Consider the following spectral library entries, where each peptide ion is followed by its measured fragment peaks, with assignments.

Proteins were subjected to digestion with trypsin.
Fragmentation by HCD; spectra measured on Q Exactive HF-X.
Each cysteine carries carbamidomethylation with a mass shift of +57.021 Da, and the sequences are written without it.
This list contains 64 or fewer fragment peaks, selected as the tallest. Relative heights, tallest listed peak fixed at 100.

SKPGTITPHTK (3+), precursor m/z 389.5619
-----
129.104 / 100 "y1-H2O"
482.279 / 26 "y4"
235.122 / 14 "internal-PH"
216.137 / 12 "b2"
385.225 / 11 "y3"
583.329 / 10 "y5"
854.485 / 9 "y8"
155.084 / 9 "internal-PG"
476.274 / 9 "y9^2"
467.269 / 9 "y9-H2O^2"
256.133 / 9 "internal-PGT"
248.164 / 7 "y2"
233.132 / 6 "y4-NH3^2"
110.073 / 6 "immonium H"
464.268 / 6 "y4-H2O"
147.115 / 6 "y1"
261.128 / 6
198.127 / 5 "b2-H2O"
241.643 / 5 "y4^2"
301.191 / 5
584.340 / 5
453.254 / 5 "b5-H2O"
471.264 / 5 "b5"
367.214 / 4 "y3-H2O"
369.218 / 4 "internal-PGTI"
238.122 / 4 "internal-PGT-H2O"
317.851 / 4 "y9^3"
797.463 / 4 "y7"
127.089 / 4 "internal-PG-CO"
239.118 / 4 "internal-HT"
130.089 / 4 "y1-NH3"
136.078 / 4
565.319 / 4 "y5-H2O"
292.170 / 4 "y5^2"
526.298 / 3
341.224 / 3
336.171 / 3 "internal-TPH"
696.413 / 3 "y6"
249.102 / 3
351.208 / 3
201.126 / 3
836.473 / 3 "y8-H2O"
454.238 / 3 "b5-NH3"
199.111 / 3 "b2-NH3"
187.147 / 3 "internal-TI-CO"
171.116 / 2
567.324 / 2 "b6-NH3"
452.255 / 2
470.780 / 2
157.099 / 2 "b3^2"
323.213 / 2
539.303 / 2
458.264 / 2
535.302 / 2
622.334 / 2
215.142 / 2 "internal-TI"
166.064 / 2
665.419 / 2
320.165 / 2
394.214 / 2
412.225 / 2
120.083 / 2
175.122 / 2
566.333 / 2 "b6-H2O"
-----
P(correct): 0.98

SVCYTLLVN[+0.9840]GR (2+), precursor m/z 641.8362
-----
932.442 / 100
232.144 / 77 "y2"
466.725 / 73
159.115 / 72 "a2"
773.462 / 58 "y7"
707.326 / 55
201.126 / 54
373.155 / 52
133.045 / 52 "immonium C(cam)"
173.131 / 51
542.847 / 43
1060.501 / 43
608.258 / 42
226.122 / 42
249.127 / 39
231.116 / 38
936.527 / 37 "y8"
559.330 / 36 "y5"
1096.558 / 35 "y9"
347.172 / 35 "y3"
971.601 / 35
446.242 / 34 "y4"
672.412 / 32 "y6"
296.110 / 31
120.083 / 31
187.110 / 27 "b2"
129.104 / 27
1084.685 / 23
175.121 / 22 "y1"
157.136 / 22
666.330 / 21
486.304 / 21
797.373 / 21
835.388 / 21
259.112 / 21
571.390 / 18
444.230 / 17
186.126 / 17
136.078 / 16 "immonium Y"
115.088 / 16
324.105 / 16
458.212 / 15
248.164 / 15
425.155 / 14 "internal-CYT"
347.137 / 14
472.225 / 13
256.096 / 13
407.144 / 12 "internal-CYT-H2O"
818.357 / 12
147.115 / 11
277.122 / 11
788.375 / 11
391.163 / 11
169.100 / 11 "b2-H2O"
884.567 / 11
185.131 / 10
355.165 / 10
198.126 / 10
214.122 / 10
274.106 / 10
325.192 / 9
102.057 / 9
1003.477 / 9
101.073 / 9
-----
P(correct): 0.99